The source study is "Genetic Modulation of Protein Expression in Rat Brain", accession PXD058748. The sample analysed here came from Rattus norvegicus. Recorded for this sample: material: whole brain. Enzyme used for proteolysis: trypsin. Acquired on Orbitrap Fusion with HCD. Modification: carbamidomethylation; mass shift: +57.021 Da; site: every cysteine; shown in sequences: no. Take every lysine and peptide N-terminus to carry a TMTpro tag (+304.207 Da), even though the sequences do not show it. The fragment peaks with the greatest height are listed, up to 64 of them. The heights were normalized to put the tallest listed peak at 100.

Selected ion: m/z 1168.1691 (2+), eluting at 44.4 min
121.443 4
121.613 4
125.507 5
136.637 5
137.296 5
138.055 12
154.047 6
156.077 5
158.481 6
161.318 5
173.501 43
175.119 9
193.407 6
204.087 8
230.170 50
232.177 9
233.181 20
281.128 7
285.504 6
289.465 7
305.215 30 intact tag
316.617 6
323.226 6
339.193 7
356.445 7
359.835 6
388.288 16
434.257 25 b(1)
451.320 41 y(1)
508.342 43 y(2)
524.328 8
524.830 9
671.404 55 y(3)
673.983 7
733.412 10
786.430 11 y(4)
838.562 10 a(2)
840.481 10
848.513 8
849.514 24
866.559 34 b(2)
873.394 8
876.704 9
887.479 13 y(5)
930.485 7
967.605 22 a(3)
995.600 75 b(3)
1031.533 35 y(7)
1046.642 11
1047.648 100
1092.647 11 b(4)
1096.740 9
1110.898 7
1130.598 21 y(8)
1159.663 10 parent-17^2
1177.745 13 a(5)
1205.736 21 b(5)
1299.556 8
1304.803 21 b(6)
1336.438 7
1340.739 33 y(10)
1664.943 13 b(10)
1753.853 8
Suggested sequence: EKEPIVGSTDYGK (99%)
Elemental formula: C86[13C]21H174N18[15N]6O32
Theoretical neutral mass: 2334.3253 Da
Precursor error: -0.7 ppm
Explained intensity: 51%
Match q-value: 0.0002
Precursor neutral mass: 2334.324 Da